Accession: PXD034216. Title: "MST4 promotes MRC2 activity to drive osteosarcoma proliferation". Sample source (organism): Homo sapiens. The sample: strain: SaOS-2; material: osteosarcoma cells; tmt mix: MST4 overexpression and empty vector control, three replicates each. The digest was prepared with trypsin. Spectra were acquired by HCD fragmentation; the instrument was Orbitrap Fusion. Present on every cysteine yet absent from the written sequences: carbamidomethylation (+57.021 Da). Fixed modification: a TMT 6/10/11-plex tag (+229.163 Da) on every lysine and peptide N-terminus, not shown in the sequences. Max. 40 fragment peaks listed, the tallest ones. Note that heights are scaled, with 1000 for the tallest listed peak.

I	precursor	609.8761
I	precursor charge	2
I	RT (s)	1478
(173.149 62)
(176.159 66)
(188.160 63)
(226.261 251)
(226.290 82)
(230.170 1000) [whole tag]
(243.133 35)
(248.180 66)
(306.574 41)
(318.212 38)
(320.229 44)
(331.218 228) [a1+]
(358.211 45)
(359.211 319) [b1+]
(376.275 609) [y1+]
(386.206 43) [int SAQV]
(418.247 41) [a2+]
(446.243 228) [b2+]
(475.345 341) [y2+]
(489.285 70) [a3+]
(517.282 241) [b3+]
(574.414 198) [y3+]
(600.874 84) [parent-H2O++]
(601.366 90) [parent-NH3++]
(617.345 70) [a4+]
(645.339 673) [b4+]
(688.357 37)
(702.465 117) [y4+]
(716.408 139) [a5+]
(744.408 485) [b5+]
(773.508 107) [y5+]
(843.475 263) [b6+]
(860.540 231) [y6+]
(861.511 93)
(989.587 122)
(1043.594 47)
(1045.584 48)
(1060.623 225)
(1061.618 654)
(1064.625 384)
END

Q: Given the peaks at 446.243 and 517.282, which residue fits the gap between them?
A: Delta = 71.039; match: alanine (A) (residue mass 71.037).

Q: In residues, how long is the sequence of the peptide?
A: It has 7 residues.

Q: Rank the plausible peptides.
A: ESAQVVK (0.99)

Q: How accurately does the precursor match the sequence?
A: Using the theoretical m/z of 609.8765, one obtains an error of -0.7 ppm.

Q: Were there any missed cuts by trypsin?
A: None were missed.